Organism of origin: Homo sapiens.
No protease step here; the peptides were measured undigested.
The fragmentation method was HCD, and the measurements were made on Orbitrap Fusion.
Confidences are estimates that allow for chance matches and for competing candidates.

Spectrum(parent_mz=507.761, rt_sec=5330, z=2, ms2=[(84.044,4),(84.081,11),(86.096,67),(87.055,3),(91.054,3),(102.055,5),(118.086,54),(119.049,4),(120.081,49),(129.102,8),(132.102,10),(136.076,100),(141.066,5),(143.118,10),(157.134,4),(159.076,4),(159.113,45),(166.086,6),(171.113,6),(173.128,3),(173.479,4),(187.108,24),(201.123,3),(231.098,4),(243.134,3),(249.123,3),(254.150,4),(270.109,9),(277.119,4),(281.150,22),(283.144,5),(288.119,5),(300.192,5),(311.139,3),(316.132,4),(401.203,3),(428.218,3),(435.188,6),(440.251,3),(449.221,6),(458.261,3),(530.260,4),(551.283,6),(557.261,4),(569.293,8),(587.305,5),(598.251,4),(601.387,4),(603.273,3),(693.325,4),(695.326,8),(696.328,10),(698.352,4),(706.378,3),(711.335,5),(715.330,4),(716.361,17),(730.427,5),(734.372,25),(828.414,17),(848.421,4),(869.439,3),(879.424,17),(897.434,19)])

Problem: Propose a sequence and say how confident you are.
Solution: SVIGTEFYV
Match probability: 99%

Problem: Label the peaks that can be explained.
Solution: 118.09 = y(1) | 281.15 = y(2) | 428.22 = y(3) | 557.26 = y(4) | 715.33 = y(6) | 828.41 = y(7) | 187.11 = b(2) | 300.19 = b(3) | 458.26 = b(5) | 587.31 = b(6) | 734.37 = b(7) | 897.43 = b(8) | 440.25 = b(5)-H2O | 569.29 = b(6)-H2O | 716.36 = b(7)-H2O | 879.42 = b(8)-H2O | 159.11 = a(2) | 706.38 = a(7) | 869.44 = a(8) | 141.07 = GT-H2O internal | 143.12 = IG-CO internal | 159.08 = GT internal | 171.11 = IG internal | 231.10 = TE internal | 249.12 = EF-CO internal | 270.11 = GTE-H2O internal | 277.12 = EF internal | 283.14 = FY-CO internal | 288.12 = GTE internal | 311.14 = FY internal | 401.20 = IGTE internal | 435.19 = GTEF internal | 84.04 = immonium E-H2O | 86.10 = immonium L/I | 102.06 = immonium E | 120.08 = immonium F | 136.08 = immonium Y

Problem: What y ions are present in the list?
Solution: y1, y2, y3, y4, y6 and y7.

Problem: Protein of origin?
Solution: Acyl-CoA dehydrogenase family member 11 (ACAD11, Q709F0), residues 112 to 120.